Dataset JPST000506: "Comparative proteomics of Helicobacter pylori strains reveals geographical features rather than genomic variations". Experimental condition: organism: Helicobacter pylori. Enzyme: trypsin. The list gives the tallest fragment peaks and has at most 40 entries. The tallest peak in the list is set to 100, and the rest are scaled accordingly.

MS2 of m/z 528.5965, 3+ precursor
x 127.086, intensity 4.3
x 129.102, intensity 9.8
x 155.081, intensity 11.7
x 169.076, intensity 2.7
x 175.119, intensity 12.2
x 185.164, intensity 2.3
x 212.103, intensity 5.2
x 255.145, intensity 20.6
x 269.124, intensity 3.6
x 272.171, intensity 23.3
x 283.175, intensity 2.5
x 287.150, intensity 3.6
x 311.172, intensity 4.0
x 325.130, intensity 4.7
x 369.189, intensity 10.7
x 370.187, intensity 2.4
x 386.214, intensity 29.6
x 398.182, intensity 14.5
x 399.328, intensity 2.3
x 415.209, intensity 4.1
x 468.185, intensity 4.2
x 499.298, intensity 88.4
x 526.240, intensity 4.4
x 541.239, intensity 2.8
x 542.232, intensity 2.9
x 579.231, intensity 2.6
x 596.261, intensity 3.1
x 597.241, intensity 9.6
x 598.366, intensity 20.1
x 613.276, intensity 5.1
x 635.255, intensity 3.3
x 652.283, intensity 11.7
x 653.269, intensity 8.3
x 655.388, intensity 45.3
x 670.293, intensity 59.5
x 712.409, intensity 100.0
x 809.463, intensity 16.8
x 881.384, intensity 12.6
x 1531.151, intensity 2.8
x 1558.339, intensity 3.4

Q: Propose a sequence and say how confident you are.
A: M[Oxidation]WQQQGPGGVINPR
Conf.: almost certain, 98%

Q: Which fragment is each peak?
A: GP-CO internal 127.086, GP internal 155.081, y1 175.119, NP internal 212.103, y2-NH3 255.145, GPGG internal 269.124, y2 272.171, PGGV internal 311.172, y3-NH3 369.189, y3 386.214, b3-CH4SO 398.182, y4 499.298, b4-CH4SO 526.240, y5 598.366, y6 655.388, y7 712.409, y8 809.463

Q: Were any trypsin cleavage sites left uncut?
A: There are none.